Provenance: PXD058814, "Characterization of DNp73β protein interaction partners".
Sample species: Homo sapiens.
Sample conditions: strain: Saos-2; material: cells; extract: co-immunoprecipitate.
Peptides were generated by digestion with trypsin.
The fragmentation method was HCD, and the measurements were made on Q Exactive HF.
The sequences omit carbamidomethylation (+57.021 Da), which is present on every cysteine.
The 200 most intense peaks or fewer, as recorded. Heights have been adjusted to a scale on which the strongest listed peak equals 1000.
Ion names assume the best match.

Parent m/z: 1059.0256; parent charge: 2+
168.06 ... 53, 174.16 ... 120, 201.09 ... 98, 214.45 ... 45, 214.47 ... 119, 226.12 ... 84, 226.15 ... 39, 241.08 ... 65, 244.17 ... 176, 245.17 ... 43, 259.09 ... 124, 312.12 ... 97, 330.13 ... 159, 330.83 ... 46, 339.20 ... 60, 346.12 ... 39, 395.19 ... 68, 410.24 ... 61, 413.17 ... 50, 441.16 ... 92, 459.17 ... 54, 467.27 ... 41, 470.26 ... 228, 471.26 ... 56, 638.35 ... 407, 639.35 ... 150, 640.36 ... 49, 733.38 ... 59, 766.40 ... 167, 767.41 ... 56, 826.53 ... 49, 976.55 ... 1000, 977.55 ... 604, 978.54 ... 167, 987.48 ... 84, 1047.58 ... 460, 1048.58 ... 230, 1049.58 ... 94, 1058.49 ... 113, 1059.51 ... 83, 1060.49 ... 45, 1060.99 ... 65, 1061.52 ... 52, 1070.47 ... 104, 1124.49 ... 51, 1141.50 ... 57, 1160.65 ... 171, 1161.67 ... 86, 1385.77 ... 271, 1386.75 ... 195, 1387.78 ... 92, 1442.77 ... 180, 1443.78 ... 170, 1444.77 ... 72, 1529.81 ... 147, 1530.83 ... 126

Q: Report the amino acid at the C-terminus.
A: Lysine, written K.

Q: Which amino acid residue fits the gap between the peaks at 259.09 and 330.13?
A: Between the peaks lies a gap of 71.04, matching alanine (A), for which the residue mass is 71.04.

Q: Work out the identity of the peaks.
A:
y2: 244.17
y4: 470.26
y6: 638.35
y8: 766.40
y10: 976.55
y11: 1047.58
y12: 1160.65
y14: 1385.77
y16: 1529.81
b2: 259.09
b3: 330.13
b4: 459.17
b10: 1070.47
b11: 1141.50
y2-H2O: 226.15
b2-H2O: 241.08
b3-H2O: 312.12
b4-H2O: 441.16
b11-NH3: 1124.49
internal-EA: 201.09
internal-PQ: 226.12
internal-PQL: 339.20
internal-EES: 346.12
internal-PAPE: 395.19
internal-PQLA: 410.24
y4 13C: 471.26
y6 13C: 639.35
y6 13C2: 640.36
y8 13C: 767.41
y10 13C: 977.55
y10 13C2: 978.54
y11 13C: 1048.58
y11 13C2: 1049.58
y16 13C: 1530.83

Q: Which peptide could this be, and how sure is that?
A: EEAEESGPQLAPLGAPAPEPK [99%]

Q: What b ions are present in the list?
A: b2, b3, b4, b10 and b11.